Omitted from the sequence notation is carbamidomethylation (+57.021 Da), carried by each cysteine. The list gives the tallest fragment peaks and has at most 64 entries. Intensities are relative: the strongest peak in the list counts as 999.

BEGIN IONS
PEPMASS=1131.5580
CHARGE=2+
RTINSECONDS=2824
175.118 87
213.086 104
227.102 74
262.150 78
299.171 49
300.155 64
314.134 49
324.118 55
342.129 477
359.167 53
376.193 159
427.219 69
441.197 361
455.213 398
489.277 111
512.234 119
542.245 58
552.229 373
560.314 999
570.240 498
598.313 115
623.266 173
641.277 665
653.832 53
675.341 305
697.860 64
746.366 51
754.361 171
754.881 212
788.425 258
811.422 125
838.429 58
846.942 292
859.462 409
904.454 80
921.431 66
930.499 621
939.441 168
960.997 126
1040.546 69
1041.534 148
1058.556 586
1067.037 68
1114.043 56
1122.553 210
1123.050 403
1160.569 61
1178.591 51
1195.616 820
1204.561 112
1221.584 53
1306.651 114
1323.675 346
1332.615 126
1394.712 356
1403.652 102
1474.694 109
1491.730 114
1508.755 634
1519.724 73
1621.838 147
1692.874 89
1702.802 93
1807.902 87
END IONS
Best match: [+27.9949]-TPDLDAINAQHQAALDALNSR
Conf.: 75%
Lower-ranked matches: T[+27.9949]PDLDAINAQHQAALDALNSR [15%]
Fragment ions, taking the likeliest candidate: 175.118 y1, 262.150 y2, 376.193 y3, 489.277 y4, 560.314 y5, 675.341 y6, 788.425 y7, 859.462 y8, 930.499 y9, 1058.556 y10, 1195.616 y11, 598.313 y11++, 1323.675 y12, 1394.712 y13, 697.860 y13++, 1508.755 y14, 754.881 y14++, 1621.838 y15, 811.422 y15++, 1692.874 y16, 846.942 y16++, 1807.902 y17, 904.454 y17++, 960.997 y18++, 1067.037 y20++, 227.102 b2, 342.129 b3, 455.213 b4, 570.240 b5, 641.277 b6, 754.361 b7, 939.441 b9, 1204.561 b11, 1332.615 b12, 1403.652 b13, 1474.694 b14, 1702.802 b16, 359.167 y3-NH3, 1040.546 y10-H2O, 1041.534 y10-NH3, 1178.591 y11-NH3, 1306.651 y12-NH3, 653.832 y12-NH3++, 1491.730 y14-NH3, 746.366 y14-NH3++, 838.429 y16-NH3++, 324.118 b3-H2O, 552.229 b5-H2O, 623.266 b6-H2O, 921.431 b9-H2O, 314.134 a3, 427.219 a4, 542.245 a5, 1122.553 prec-H2O++, 1123.050 prec-NH3++, 213.086 int PD, 299.171 int AIN, 300.155 int LDA, 441.197 int PDLD, 512.234 int PDLDA

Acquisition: The sample was obtained from Prevotella intermedia ATCC 25611 = DSM 20706. Conditions of this sample: strain: ATCC 25611. Protein cleavage by trypsin. Mass spectrometer used: Orbitrap Fusion Lumos.